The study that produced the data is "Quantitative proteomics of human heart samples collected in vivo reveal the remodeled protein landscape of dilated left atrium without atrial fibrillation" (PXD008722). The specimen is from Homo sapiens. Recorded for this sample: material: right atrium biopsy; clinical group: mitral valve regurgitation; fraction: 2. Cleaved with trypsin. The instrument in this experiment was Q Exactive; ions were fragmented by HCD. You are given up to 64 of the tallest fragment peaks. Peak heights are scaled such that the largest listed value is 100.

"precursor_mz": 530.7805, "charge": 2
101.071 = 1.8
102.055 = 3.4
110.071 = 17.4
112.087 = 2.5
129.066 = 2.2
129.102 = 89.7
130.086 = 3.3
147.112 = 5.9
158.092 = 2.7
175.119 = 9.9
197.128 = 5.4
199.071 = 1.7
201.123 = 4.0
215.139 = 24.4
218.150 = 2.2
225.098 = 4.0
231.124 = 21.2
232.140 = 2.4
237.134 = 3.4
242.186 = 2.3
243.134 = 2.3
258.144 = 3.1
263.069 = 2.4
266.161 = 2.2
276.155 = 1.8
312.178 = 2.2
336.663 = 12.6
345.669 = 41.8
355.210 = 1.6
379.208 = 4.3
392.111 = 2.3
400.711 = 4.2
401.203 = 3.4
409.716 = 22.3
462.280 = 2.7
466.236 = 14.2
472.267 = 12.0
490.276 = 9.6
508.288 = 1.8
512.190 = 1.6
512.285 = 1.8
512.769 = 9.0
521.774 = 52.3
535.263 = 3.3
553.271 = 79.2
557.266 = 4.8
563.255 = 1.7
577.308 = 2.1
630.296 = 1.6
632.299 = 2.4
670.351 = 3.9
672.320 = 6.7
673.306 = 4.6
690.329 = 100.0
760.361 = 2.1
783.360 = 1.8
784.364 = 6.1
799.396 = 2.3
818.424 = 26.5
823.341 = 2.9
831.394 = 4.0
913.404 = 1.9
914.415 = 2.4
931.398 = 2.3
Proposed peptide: EIKHSSFGR (confident, 99%)
PTMs: none; Molecular formula: C46H73N15O14; Theoretical neutral mass: 1059.5461 Da; Error: +0.3 ppm; Share of listed intensity explained: 68%; Bond coverage: 7 of 8; Protein: Peptidyl-glycine alpha-amidating monooxygenase (PAM, P19021); Residues whose order the peaks leave open: E1-I2
Peaks accounted for:
m/z 102.055: a1
m/z 110.071: imm. H
m/z 112.087: imm. R-NH3
m/z 158.092: y1-NH3
m/z 175.119: y1
m/z 215.139: a2
m/z 225.098: int. HS
m/z 232.140: y2
m/z 242.186: int. IK
m/z 243.134: b2
m/z 266.161: int. KH
m/z 336.663: y6-H2O²⁺
m/z 345.669: y6²⁺
m/z 379.208: y3
m/z 400.711: y7-H2O²⁺
m/z 401.203: y7-NH3²⁺
m/z 409.716: y7²⁺
m/z 466.236: y4
m/z 490.276: b4-H2O
m/z 508.288: b4
m/z 521.774: p-H2O²⁺
m/z 535.263: y5-H2O
m/z 553.271: y5
m/z 577.308: b5-H2O
m/z 672.320: y6-H2O
m/z 673.306: y6-NH3
m/z 690.329: y6
m/z 818.424: y7